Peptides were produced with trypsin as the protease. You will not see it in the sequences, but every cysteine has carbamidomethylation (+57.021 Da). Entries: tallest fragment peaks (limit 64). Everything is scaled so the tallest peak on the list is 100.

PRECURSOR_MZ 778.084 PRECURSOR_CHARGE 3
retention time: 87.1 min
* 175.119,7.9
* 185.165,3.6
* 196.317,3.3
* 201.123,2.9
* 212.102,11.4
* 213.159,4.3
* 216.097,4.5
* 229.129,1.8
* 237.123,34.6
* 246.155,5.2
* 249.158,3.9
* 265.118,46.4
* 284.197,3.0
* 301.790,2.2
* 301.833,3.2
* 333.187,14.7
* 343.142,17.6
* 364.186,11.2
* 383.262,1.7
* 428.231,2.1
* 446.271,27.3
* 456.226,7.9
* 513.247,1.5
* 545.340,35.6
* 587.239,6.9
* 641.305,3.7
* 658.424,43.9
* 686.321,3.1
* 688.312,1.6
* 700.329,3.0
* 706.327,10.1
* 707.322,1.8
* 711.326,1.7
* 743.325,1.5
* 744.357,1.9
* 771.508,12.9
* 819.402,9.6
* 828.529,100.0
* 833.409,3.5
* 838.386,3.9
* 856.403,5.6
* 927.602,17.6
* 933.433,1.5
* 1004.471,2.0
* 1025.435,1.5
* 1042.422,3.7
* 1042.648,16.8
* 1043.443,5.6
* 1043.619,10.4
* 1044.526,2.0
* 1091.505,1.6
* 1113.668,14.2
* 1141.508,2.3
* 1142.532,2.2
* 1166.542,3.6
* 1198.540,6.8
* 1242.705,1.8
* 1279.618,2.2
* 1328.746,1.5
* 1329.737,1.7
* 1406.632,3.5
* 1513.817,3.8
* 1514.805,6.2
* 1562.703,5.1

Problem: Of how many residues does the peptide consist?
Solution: The peptide has 23 residues.

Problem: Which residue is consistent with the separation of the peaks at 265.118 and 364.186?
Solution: Taking the difference yields 99.068, in agreement with valine (V), residue mass 99.068.

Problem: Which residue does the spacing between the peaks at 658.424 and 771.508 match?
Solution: gap=113.084; residue=leucine or isoleucine (L/I); residue mass=113.084

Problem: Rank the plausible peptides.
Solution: TYVPNMIGGASQADVGILVISAR 0.99

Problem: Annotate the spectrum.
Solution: [(828.529, "y8"), (265.118, "b2"), (658.424, "y6"), (545.340, "y5"), (237.123, "a2"), (446.271, "y4"), (927.602, "y9"), (343.142, "int. PNM"), (333.187, "y3"), (1113.668, "y11"), (771.508, "y7"), (212.102, "int. PN"), (364.186, "b3"), (706.327, "b6"), (819.402, "b7"), (456.226, "int. PNMI"), (175.119, "y1"), (246.155, "y2"), (216.097, "int. SQ"), (213.159, "int. LV"), (1513.817, "y16"), (185.165, "int. LV-28"), (284.197, "int. GIL"), (201.123, "int. IS"), (1004.471, "b10"), (229.129, "y2-17"), (383.262, "int. VGIL"), (688.312, "b6-18"), (1091.505, "b11"), (1328.746, "y13"), (513.247, "int. PNMIG"), (933.433, "b9")]

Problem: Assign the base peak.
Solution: It is y8 at m/z 828.529: the last 8 residues (GILVISAR), charge 1+.

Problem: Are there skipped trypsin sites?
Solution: There are none.

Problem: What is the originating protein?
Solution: Elongation factor 1-alpha (SMACR_03426, A0A8S8ZCE2), residues 391 to 413.